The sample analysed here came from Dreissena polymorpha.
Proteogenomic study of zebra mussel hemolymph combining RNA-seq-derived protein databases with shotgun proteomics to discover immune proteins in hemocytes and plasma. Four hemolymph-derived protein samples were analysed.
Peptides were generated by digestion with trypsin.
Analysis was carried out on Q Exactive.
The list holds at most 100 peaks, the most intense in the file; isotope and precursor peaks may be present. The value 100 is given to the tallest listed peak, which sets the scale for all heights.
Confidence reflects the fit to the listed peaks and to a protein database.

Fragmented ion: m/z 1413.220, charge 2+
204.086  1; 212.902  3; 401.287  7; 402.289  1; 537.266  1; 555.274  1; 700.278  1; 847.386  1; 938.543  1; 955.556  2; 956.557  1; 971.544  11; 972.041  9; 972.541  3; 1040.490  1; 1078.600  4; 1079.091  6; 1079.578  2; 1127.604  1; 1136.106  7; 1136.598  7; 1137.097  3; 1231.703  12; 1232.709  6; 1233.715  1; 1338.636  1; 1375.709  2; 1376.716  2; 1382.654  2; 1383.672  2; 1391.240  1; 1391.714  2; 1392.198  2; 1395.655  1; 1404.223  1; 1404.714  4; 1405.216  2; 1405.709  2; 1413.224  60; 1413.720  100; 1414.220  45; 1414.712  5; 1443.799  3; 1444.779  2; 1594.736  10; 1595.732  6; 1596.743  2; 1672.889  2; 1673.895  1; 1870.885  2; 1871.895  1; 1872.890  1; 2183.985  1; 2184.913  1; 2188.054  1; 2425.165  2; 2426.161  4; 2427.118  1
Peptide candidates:
1. YYLDDVDRITQPDYLPTLQDILR (confidence 90%)
Mods: none
Elemental formula: C128H197N31O41
Theoretical neutral mass: 2824.4283 Da
Cleavages seen: 8 of 22
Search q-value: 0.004
Organism: Dreissena polymorpha
Observed mass: 2824.425 Da
Stretches of unproven order: Y1-D4, V6-D7, R8-I9, T10-Q11, P12-D13, Y14-L15, P16-D20, I21-R23
Fragment matches: 401.29 y3, 402.29 y3 iso1, 555.27 int. PTLQD, 938.54 y8-NH3, 955.56 y8, 956.56 y8 iso1, 971.54 y16^2, 972.04 y16^2 iso1, 972.54 y16^2 iso2, 1078.60 y18^2, 1127.60 y19-NH3^2, 1136.11 y19^2, 1136.60 y19^2 iso1, 1137.10 y19^2 iso2, 1231.70 y10, 1232.71 y10 iso1, 1233.72 y10 iso2, 1382.65 b11, 1404.22 precursor-H2O^2, 1404.71 precursor-NH3^2, 1405.22 precursor-NH3^2 iso1, 1405.71 precursor-NH3^2 iso2, 1413.22 precursor^2, 1413.72 precursor^2 iso1, 1414.22 precursor^2 iso2, 1414.71 precursor^2 iso3, 1443.80 y12, 1594.74 b13, 1595.73 b13 iso1, 1596.74 b13 iso2, 1672.89 y14, 1673.90 y14 iso1, 1870.89 b15, 1871.90 b15 iso1, 1872.89 b15 iso2, 2425.17 b20, 2426.16 b20 iso1